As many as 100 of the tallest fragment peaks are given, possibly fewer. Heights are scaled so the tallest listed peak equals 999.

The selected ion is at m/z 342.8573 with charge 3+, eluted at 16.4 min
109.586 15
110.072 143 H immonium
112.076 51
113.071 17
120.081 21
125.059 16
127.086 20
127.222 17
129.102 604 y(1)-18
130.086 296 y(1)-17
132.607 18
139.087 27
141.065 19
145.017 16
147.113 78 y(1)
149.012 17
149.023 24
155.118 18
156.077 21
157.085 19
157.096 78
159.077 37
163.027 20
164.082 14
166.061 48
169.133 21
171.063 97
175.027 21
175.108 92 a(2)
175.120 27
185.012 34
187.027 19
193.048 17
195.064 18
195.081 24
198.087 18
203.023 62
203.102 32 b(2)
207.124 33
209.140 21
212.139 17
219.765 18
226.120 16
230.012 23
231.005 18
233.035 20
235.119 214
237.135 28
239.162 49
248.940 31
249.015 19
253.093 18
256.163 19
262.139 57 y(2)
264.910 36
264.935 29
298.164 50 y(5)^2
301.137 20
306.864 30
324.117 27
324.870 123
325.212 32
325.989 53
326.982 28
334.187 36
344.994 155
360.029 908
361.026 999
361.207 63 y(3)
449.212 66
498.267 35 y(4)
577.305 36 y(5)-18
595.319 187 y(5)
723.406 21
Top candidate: TTTKPHVDK
How sure: confident, 99%
Other contenders: none in contention
PTMs: none
Molecular formula: C44H75N13O15
Calculated mass: 1025.5506 Da
Error: -0.5 ppm
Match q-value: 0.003

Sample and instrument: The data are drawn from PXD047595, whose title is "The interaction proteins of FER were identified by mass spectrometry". The sample under study is from Arabidopsis thaliana. Immunoprecipitation-mass spectrometry was used to identify proteins interacting with the receptor-like kinase FERONIA in Arabidopsis, using FER-GFP transgenic plants. A control pull-down was compared with FER-GFP pull-downs at 0 h and 6 h. The sample: genotype: FER-GFP transgenic; treatment: FER-GFP pull-down. The digesting enzyme was trypsin. The fragmentation method was HCD, and the measurements were made on Q Exactive Plus.